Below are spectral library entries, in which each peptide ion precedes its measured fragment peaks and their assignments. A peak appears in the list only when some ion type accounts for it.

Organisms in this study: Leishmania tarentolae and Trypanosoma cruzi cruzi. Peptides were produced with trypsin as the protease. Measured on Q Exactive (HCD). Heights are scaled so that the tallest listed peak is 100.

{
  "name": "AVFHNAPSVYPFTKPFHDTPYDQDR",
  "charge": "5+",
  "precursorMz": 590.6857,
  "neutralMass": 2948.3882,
  "ms2": [[793.35, 100, "y6"], [640.32, 75, "b6"], [285.13, 52, "int. FH"], [1390.60, 48, "y11"], [418.20, 44, "y3"], [470.22, 44, "int. FHNA"], [569.28, 42, "b5"], [217.13, 39, "int. PF-CO"], [696.30, 33, "y5"], [399.18, 32, "int. FHN"], [533.23, 31, "y4"], [894.39, 31, "y7"], [245.13, 31, "int. PF"], [284.16, 29, "int. PSV"], [932.44, 26, "y15²⁺"], [230.15, 26, "int. TK"], [1009.42, 24, "y8"], [266.15, 23, "int. PSV-H2O"], [346.18, 21, "int. PFT"], [474.27, 18, "int. PFTK"], [397.18, 14, "y6²⁺"], [806.39, 14, "b21³⁺"], [447.22, 13, "int. PSVY"], [233.13, 12, "int. YP-CO"], [252.11, 11, "int. HN"], [455.24, 10, "b4"], [612.33, 10, "a6"], [261.12, 10, "int. YP"], [323.15, 10, "int. HNA"], [824.41, 9, "b8"], [257.14, 8, "int. FH-CO"], [497.21, 8, "int. PFHD"], [598.26, 7, "int. PFHDT"], [883.91, 7, "y14²⁺"], [623.30, 7, "b6-NH3"], [1146.48, 7, "y9"], [212.14, 7, "int. TK-H2O"], [905.46, 7, "b9-H2O"], [810.38, 6, "y13²⁺"]]
}
How sure: firm

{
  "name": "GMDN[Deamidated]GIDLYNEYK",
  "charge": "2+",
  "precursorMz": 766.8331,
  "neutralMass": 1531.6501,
  "ms2": [[161.07, 100, "a2"], [944.44, 96, "y7"], [189.07, 62, "b2"], [310.18, 40, "y2"], [716.32, 34, "y5"], [553.26, 33, "y4"], [829.41, 28, "y6"], [288.08, 22, "int. DN[Deamidated]G"], [1344.60, 21, "y11"], [304.10, 21, "b3"], [407.16, 20, "int. YNE"], [1229.57, 20, "y10"], [129.10, 19, "y1-H2O"], [147.11, 18, "y1"], [136.08, 15, "Y immonium"], [419.12, 12, "b4"], [278.11, 11, "int. YN"], [130.09, 11, "y1-NH3"], [421.21, 10, "y3-H2O"], [286.14, 10, "int. N[Deamidated]GI"], [231.06, 9, "int. DN[Deamidated]"], [401.17, 9, "int. DN[Deamidated]GI"], [927.41, 8, "y7-NH3"], [244.09, 6, "int. NE"], [458.13, 6, "b5-H2O"], [571.22, 5, "b6-H2O"], [229.12, 5, "int. ID"], [401.11, 5, "b4-H2O"], [362.10, 4, "int. MDN[Deamidated]"], [247.07, 4, "int. MD"]]
}
How sure: firm

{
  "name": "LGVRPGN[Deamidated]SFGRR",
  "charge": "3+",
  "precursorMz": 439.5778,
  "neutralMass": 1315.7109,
  "ms2": [[311.67, 100, "y5²⁺"], [175.12, 76, "y1"], [695.38, 66, "b7"], [593.81, 41, "y11-NH3²⁺"], [112.09, 28, "R-NH3 immonium"], [120.08, 24, "F immonium"], [371.22, 20, "y3-NH3"], [446.22, 18, "y8²⁺"], [426.28, 15, "b4"], [602.32, 13, "y11²⁺"], [158.09, 11, "y1-NH3"], [171.11, 11, "b2"], [782.41, 11, "b8"], [622.34, 10, "y5"], [433.91, 10, "parent-NH3³⁺"], [369.19, 9, "y6²⁺"], [388.24, 9, "y3"], [605.31, 8, "y5-NH3"], [565.29, 7, "y10-NH3²⁺"], [143.12, 7, "a2"], [516.26, 6, "y9-NH3²⁺ M+1"], [270.11, 6, "int. PGN[Deamidated]"], [593.32, 6, "y11-H2O²⁺"], [409.26, 6, "b4-NH3"], [268.16, 6, "y4²⁺"], [515.76, 5, "y9-NH3²⁺"], [313.20, 5, "int. GVR"], [535.31, 5, "y4"]]
}
How sure: firm